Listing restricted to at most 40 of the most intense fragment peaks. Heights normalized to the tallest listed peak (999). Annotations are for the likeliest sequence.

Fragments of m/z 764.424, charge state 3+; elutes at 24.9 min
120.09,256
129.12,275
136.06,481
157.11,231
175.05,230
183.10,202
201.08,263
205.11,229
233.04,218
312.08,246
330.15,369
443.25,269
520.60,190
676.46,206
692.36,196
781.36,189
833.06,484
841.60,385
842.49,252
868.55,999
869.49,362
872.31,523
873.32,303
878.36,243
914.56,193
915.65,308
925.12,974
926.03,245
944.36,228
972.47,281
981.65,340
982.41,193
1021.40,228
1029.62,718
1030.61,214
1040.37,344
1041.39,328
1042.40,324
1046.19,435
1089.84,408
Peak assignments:
mz,ion
175.05,y1
872.31,y8
676.46,y12^2
833.06,y15^2
868.55,y16^2
925.12,y17^2
981.65,y18^2
1046.19,y19^2
1089.84,y20^2
201.08,b2
330.15,b3
443.25,b4
157.11,y1-H2O
972.47,y18-H2O^2
183.10,b2-H2O
312.08,b3-H2O
136.06,imm. Y
873.32,y8 iso1
Assignment: LSEIIASLLTSKYPSSSPNKR
ID confidence: 99%
Formula: C101H171N27O33 | Cleavages seen: 9 of 20 | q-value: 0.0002 | Precursor neutral mass: 2290.250 Da | Residues the ladder does not order: S7-L9, T10-Y13, P14-K20

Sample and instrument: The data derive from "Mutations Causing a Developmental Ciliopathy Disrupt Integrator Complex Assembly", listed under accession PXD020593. The study's record names Drosophila melanogaster and Homo sapiens. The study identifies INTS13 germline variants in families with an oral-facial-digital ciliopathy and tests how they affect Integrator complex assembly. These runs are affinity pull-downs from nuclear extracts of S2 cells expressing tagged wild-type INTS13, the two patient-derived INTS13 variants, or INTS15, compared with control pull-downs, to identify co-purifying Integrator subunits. The protein sample was treated with trypsin for digestion. Spectra were acquired on Orbitrap Fusion. Fragment masses are of low resolution, good to about 0.5 m/z.